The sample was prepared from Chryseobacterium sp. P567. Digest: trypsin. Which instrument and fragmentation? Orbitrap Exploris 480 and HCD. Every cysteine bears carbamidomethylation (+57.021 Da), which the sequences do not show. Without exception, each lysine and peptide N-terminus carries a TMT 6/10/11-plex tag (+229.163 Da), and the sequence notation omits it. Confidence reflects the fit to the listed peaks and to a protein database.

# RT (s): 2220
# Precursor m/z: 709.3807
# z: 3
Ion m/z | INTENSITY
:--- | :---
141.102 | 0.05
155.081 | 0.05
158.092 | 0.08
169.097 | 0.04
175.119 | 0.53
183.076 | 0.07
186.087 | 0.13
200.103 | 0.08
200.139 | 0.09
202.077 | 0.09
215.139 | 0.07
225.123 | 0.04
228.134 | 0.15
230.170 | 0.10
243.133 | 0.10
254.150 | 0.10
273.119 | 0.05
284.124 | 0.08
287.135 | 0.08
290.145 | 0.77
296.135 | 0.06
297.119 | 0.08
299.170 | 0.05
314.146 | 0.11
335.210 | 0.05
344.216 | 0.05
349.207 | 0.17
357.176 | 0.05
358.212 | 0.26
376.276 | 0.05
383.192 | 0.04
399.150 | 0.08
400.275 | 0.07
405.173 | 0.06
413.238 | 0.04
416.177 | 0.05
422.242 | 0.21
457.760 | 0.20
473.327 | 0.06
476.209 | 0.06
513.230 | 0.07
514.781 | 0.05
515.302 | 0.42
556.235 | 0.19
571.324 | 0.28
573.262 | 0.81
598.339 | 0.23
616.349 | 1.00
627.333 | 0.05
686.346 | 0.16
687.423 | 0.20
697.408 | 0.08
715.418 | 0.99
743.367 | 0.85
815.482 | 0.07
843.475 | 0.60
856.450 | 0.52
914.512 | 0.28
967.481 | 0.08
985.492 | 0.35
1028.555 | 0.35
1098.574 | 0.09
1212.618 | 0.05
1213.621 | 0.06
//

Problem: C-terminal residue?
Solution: Residue: arginine (R).

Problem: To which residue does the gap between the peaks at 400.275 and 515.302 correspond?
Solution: For a gap of 115.027, the match is aspartate (D), with residue mass 115.027.

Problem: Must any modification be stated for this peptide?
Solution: Modifications to report: none.

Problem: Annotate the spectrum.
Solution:
mz,ion
175.119,y1 +R
290.145,y2 +D
405.173,y3 +D
476.209,y4 +A
573.262,y5 +P
287.135,y5++
686.346,y6 +L
743.367,y7 +G
856.450,y8 +L
985.492,y9 +E
1098.574,y10 +L
1212.618,y11 +N
400.275,b2 +GL
515.302,b3 +D
616.349,b4 +T
715.418,b5 +V
843.475,b6 +Q
914.512,b7 +A
1028.555,b8 +N
158.092,y1-NH3
273.119,y2-NH3
556.235,y5-NH3
967.481,y9-H2O
598.339,b4-H2O
697.408,b5-H2O
687.423,a5
815.482,a6
141.102,internal PA-CO
169.097,internal PA
186.087,internal AN
200.103,internal QA
200.139,internal VQ-CO
215.139,internal LE-CO
225.123,internal LE-H2O
228.134,internal VQ
243.133,internal LE
284.124,internal PAD
299.170,internal VQA
314.146,internal QAN
357.176,internal NLE
399.150,internal PADD
413.238,internal LELG
230.170,intact tag
1213.621,y11 iso1

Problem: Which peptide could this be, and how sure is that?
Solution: GLDTVQANLELGLPADDR
ID confidence: 0.99

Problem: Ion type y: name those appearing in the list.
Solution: y1, y2, y3, y4, y5, y6, y7, y8, y9, y10 and y11.